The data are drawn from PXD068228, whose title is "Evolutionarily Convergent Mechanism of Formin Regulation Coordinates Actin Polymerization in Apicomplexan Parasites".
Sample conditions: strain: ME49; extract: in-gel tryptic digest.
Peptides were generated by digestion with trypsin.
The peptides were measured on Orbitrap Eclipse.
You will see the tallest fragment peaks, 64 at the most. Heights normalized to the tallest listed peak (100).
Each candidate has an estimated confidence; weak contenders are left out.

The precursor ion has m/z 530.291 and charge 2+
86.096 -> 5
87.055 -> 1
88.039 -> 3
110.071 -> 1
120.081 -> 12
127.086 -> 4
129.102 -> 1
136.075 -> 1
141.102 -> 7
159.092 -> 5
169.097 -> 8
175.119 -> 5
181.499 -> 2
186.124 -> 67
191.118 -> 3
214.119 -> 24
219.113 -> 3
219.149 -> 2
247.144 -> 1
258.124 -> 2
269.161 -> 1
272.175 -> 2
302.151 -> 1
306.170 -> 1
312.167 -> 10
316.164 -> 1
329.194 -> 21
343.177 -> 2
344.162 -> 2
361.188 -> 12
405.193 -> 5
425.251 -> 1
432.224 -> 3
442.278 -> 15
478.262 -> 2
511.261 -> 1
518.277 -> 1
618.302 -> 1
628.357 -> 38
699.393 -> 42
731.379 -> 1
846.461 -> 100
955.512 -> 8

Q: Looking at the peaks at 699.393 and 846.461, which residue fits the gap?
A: The separation is 147.068, consistent with phenylalanine (F) at residue mass 147.068.

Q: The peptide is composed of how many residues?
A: 9 residues.

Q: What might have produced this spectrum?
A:
1. NVFAWLPGR	secure, 99%

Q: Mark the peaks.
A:
imm L/I	86.096
a1+	87.055
imm F	120.081
imm W	159.092
y1+	175.119
a2+	186.124
int FA-CO	191.118
b2+	214.119
int FA	219.113
int VF-CO	219.149
int VF	247.144
int AW	258.124
y5-NH3++	306.170
y3-NH3+	312.167
y3+	329.194
b3-H2O+	343.177
b3-NH3+	344.162
b3+	361.188
int FAW	405.193
y4-NH3+	425.251
b4+	432.224
y4+	442.278
int FAWL	518.277
b5+	618.302
y5+	628.357
y6+	699.393
y7+	846.461